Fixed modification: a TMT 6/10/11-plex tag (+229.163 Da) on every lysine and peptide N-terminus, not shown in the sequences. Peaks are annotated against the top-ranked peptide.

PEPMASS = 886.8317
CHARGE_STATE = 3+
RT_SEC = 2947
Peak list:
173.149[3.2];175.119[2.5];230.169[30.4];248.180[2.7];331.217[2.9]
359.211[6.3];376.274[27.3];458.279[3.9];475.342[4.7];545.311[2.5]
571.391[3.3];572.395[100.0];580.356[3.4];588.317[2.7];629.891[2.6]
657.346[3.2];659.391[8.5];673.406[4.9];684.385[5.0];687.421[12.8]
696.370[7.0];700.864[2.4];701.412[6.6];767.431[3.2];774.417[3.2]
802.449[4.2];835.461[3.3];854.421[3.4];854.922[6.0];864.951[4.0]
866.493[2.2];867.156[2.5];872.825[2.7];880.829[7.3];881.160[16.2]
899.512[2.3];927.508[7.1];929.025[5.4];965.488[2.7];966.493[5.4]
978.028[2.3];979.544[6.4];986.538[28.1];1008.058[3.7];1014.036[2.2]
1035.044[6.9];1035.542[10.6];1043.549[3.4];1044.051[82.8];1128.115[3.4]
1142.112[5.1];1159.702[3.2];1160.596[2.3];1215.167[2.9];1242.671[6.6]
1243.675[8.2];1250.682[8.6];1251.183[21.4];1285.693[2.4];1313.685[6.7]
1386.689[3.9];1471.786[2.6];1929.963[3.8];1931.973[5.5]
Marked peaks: 230.169 = intact tag; 331.217 = a1; 359.211 = b1; 376.274 = y1; 458.279 = b2; 475.342 = y2; 545.311 = b3; 572.395 = y3; 580.356 = y6^2+; 588.317 = int KDD; 629.891 = y7^2+; 657.346 = b10^2+; 659.391 = int SVKD; 673.406 = y8^2+; 684.385 = b4-NH3; 687.421 = y4; 700.864 = b11^2+; 701.412 = b4; 767.431 = y17^3+; 802.449 = y5; 866.493 = y12^2+; 880.829 = p-H2O^3+; 881.160 = p-NH3^3+; 899.512 = a6; 927.508 = b6; 929.025 = b13^2+; 978.028 = b14-NH3^2+; 979.544 = y14^2+; 986.538 = b14^2+; 1035.044 = b15-H2O^2+; 1035.542 = b15-NH3^2+; 1044.051 = b15^2+; 1142.112 = b17^2+; 1159.702 = y6; 1285.693 = a10; 1313.685 = b10
Best candidate: EVSRPESVAESVKDDPVK, probability 99%
Formula: C107[13C]12H199N26[15N]3O38; Mass error: -4.2 ppm; Explained intensity: 77%; Bonds covered: 13 of 17; Protein match: Microtubule-associated protein futsch (futsch, Q9W596); Residues: 2409-2426; Taxon: Drosophila melanogaster; Residues the ladder does not order: P5-E6, S7-E10

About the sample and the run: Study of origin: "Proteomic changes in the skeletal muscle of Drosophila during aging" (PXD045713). Taxonomy: Drosophila melanogaster. Recorded for this sample: run type: fraction series; strain: w1118; material: thorax (skeletal muscle), male; mixed conditions: age 1 week and 8 weeks; fraction: 5. enzyme=trypsin. Instrument used: Orbitrap Fusion. Fragmentation used: HCD.